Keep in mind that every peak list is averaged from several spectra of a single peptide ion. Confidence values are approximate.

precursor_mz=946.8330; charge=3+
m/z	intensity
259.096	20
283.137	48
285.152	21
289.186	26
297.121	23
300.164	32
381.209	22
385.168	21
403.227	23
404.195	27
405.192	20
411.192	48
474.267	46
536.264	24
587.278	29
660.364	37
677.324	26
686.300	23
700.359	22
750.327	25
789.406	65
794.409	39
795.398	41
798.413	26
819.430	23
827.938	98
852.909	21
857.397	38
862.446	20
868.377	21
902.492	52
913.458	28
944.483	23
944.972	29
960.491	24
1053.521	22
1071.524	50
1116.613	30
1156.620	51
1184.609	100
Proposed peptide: EEVDRLDLTLPGQQQTLIESVANAAK
Confidence in the match: probable, 90%
Other contenders: none
Molecular formula: C121H204N34O44; Calculated mass: 2837.4771 Da; Matched intensity: 61%; Order not fixed by the main ion series: E1-D7, L8-T9, P11-Q15, T16-L17, S20-V21, A24-K26
Annotated peaks:
m/z 283.14: int. PGQ
m/z 285.15: int. VAN
m/z 289.19: y3
m/z 403.23: y4
m/z 411.19: int. PGQQ
m/z 474.27: y5
m/z 536.26: b9++
m/z 660.36: y7
m/z 789.41: y8
m/z 819.43: y16-NH3++
m/z 827.94: y16++
m/z 857.40: b7
m/z 902.49: y9
m/z 960.49: b17-NH3++
m/z 1053.52: b9-H2O
m/z 1071.52: b9
m/z 1116.61: y11
m/z 1156.62: a10
m/z 1184.61: b10

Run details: The sample derives from Zea mays. Which fragmentation method? CID.